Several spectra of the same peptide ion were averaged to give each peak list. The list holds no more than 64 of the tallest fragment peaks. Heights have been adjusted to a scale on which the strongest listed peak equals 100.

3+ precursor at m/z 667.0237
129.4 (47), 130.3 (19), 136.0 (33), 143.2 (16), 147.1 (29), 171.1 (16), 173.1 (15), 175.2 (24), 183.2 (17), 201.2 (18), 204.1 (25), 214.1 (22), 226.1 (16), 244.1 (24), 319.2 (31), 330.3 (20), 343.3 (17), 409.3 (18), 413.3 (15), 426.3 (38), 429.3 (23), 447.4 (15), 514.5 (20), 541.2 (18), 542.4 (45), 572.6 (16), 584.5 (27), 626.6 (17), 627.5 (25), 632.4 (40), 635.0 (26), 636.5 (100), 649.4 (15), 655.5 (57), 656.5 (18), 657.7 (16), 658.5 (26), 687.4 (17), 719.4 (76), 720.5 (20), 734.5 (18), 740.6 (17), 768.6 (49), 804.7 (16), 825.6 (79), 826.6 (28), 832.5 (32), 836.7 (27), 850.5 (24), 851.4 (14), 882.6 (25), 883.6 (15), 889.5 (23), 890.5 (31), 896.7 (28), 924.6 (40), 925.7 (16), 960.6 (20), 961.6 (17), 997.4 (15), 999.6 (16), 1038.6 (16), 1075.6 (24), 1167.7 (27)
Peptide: RGSQLILGVNELSGQQN[Deamidated]GK - confident, 98%
PTMs: deamidation on N17
Formula: C83H143N27O30
Calculated monoisotopic mass: 1998.0494 Da
Matched intensity: 47%
Bonds covered: 15 of 18
Order not fixed by the main ion series: R1-G2, S3-Q4, G14-Q15
Matched peaks: 147.1 y1; 204.1 y2; 319.2 y3; 447.4 y4; 632.4 y6; 719.4 y7; 832.5 y8; 1075.6 y10; 214.1 b2; 429.3 b4; 542.4 b5; 655.5 b6; 768.6 b7; 825.6 b8; 413.3 b8++; 924.6 b9; 1038.6 b10; 1167.7 b11; 584.5 b11++; 889.5 b17-H2O++; 627.5 a6; 656.5 b6 M+1; 720.5 y7 M+1; 826.6 b8 M+1; 925.7 b9 M+1

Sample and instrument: Taxonomy: Zea mays. Fragmentation technique: HCD. MS2 resolution: low (0.5 m/z tolerance).